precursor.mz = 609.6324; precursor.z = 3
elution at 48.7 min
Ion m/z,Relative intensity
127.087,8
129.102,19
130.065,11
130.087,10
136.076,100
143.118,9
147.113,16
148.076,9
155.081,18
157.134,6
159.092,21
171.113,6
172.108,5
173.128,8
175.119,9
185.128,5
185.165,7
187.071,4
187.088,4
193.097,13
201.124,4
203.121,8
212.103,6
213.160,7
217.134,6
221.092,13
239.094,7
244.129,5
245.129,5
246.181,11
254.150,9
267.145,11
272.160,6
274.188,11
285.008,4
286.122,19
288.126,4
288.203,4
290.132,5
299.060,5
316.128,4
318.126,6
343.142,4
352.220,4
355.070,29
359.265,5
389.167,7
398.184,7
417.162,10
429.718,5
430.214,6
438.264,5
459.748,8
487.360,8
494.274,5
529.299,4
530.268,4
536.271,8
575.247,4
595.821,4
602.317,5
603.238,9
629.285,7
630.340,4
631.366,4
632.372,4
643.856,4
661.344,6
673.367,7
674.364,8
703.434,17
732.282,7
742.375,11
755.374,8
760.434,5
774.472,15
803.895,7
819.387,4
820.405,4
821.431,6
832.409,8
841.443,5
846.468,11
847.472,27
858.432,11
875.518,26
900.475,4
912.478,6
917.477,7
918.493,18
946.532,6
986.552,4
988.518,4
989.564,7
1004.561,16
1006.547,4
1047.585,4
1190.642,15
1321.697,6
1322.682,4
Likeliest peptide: YGPGMMWETATDKIVK
Confidence: firm
Molecular formula: C82H127N19O24S2 | Monoisotopic mass: 1825.8743 Da | Explained intensity: 47% | Backbone bonds with an ion: 13 of 15 | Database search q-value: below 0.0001 | Species: Frankia alni | Order taken from the database: G4-M5, T11-D12
What each peak is:
  147.113 y1
  246.181 y2
  359.265 y3
  487.360 y4
  703.434 y6
  352.220 y6²⁺
  774.472 y7
  875.518 y8
  438.264 y8²⁺
  1004.561 y9
  1190.642 y10
  595.821 y10²⁺
  661.344 y11²⁺
  755.374 y13²⁺
  803.895 y14²⁺
  536.271 y14³⁺
  832.409 y15²⁺
  221.092 b2
  129.102 y1-H2O
  130.087 y1-NH3
  986.552 y9-H2O
  494.274 y9-NH3²⁺
  193.097 a2
  212.103 int(GPG)
  286.122 int(PGM)
  343.142 int(GPGM)
  389.167 int(TATD)
  417.162 int(PGMM)
  603.238 int(PGMMW)
  732.282 int(PGMMWE)
  136.076 Imm-Y
  159.092 Imm-W

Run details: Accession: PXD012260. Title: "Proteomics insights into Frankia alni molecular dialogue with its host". The analysed material came from Frankia alni ACN14a. Proteomic profiling of the nitrogen-fixing actinobacterium Frankia alni ACN14a to define proteins involved in its molecular dialogue with its actinorhizal plant host. Recorded for this sample: strain: ACN14a. Digestion of the proteins employed trypsin. MS instrument: Q Exactive.